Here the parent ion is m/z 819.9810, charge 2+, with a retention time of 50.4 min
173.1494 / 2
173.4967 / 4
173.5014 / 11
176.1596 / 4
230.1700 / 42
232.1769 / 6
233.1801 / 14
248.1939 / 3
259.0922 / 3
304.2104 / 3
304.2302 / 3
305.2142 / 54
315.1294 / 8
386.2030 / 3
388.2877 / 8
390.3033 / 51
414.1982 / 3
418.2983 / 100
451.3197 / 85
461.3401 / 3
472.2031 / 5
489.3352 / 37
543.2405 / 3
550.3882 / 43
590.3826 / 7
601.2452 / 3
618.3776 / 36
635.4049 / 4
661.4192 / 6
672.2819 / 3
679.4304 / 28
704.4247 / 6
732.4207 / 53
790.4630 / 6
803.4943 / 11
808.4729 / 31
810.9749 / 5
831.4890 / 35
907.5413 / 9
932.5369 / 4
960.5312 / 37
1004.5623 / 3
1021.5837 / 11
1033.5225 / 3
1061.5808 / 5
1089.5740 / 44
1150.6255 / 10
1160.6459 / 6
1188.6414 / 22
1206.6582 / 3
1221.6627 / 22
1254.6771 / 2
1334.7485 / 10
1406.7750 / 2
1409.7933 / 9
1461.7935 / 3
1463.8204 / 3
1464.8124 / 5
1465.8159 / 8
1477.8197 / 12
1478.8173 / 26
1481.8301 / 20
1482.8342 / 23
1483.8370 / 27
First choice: (+304.21)-IAENVEEVK(+304.21)
Conf.: 99%
Also possible: n/a
Modified residues: a TMTpro tag on the N-terminus and a TMTpro tag on K9; Molecular formula: C60[13C]14H125N13[15N]4O23; Precursor mass error: -0.7 ppm; Share of listed intensity explained: 74%; Bond coverage: 8 of 8; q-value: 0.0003; Source protein: Syntaxin-1A (Stx1a, P32851); Protein's organism: Rattus norvegicus; Measured neutral mass: 1637.947 Da
Marked peaks:
259.0922: int. EE
305.2142: cleaved tag
315.1294: int. AEN
390.3033: a1
414.1982: int. AENV
418.2983: b1
451.3197: y1
461.3401: a2
472.2031: int. ENVE
489.3352: b2
550.3882: y2
590.3826: a3
618.3776: b3
661.4192: y3-H2O
679.4304: y3
704.4247: a4
732.4207: b4
790.4630: y4-H2O
803.4943: a5
808.4729: y4
810.9749: precursor-H2O²⁺
831.4890: b5
907.5413: y5
932.5369: a6
960.5312: b6
1004.5623: y6-NH3
1021.5837: y6
1061.5808: a7
1089.5740: b7
1150.6255: y7
1160.6459: a8
1188.6414: b8
1221.6627: y8

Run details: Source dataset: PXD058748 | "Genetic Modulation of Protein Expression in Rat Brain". This sample is of Rattus norvegicus origin. Experimental condition: material: whole brain. Digest: trypsin. Instrument = Orbitrap Fusion; fragmentation = HCD.